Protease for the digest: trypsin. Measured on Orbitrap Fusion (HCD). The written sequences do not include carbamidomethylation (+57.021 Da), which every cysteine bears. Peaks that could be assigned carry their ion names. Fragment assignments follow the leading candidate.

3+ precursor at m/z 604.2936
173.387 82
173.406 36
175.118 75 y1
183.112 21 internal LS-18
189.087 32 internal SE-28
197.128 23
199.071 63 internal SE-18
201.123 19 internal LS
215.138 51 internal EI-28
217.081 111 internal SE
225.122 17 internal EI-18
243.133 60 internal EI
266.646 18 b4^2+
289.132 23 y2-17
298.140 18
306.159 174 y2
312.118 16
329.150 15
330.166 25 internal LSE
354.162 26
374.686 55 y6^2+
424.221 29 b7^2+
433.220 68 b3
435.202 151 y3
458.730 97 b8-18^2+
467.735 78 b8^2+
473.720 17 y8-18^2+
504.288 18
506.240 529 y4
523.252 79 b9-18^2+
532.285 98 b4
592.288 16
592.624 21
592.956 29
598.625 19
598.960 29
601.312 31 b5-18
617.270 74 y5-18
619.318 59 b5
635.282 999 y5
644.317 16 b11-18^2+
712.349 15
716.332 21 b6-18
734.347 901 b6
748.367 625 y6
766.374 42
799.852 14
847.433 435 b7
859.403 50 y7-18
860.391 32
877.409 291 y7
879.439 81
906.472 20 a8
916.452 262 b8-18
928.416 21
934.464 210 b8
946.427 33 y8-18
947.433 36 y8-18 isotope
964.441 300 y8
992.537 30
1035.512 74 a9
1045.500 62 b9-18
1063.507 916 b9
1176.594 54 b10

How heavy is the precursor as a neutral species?
1809.859 Da, the result of (m/z minus 1.00728) times 3.

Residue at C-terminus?
Arginine, symbol R.

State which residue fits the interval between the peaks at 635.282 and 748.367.
Measured gap 113.085 versus residue mass 113.084: a match to leucine or isoleucine (L/I).

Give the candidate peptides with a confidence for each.
  RFEVSDLSEIEAEMR | confident